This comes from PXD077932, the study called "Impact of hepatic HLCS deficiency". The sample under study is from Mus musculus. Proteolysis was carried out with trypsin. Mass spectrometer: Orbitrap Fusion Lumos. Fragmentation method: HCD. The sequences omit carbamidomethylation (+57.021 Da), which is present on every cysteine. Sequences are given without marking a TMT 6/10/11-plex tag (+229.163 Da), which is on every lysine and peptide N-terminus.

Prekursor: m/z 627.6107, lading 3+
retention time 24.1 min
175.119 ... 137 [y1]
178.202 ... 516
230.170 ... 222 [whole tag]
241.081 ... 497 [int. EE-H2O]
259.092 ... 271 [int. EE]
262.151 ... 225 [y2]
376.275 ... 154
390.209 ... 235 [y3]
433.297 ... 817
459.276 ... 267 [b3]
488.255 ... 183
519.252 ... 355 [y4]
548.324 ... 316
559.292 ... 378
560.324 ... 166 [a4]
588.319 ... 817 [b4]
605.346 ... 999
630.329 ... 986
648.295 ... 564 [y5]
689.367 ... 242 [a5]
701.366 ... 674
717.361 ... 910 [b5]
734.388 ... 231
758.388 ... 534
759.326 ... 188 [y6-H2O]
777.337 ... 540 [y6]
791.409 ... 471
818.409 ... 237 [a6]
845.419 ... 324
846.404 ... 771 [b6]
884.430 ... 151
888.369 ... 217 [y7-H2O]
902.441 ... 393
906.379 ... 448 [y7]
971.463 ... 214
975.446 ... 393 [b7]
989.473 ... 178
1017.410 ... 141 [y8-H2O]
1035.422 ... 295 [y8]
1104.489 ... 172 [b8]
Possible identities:
#1 AGTEEEEEEEEQSR - 99%
Modified residues: only the fixed ones | Cleavages seen: 11 of 13 | From protein: Proteasome assembly chaperone 1 (Psmg1, Q9JK23) | Position in protein: 16-29 | Precursor neutral mass: 1879.810 Da | Order not shown by the fragments: A1-T3
Probable second peptide in the scan: EEAAAGSGSTGEGDGK (3+, m/z 627.65): 376.275 = y1; 433.297 = y2; 488.255 = b2; 548.324 = y3; 559.292 = b3; 605.346 = y4; 630.329 = b4; 701.366 = b5; 734.388 = y5; 758.388 = b6; 791.409 = y6; 845.419 = b7; 902.441 = b8; 989.473 = b9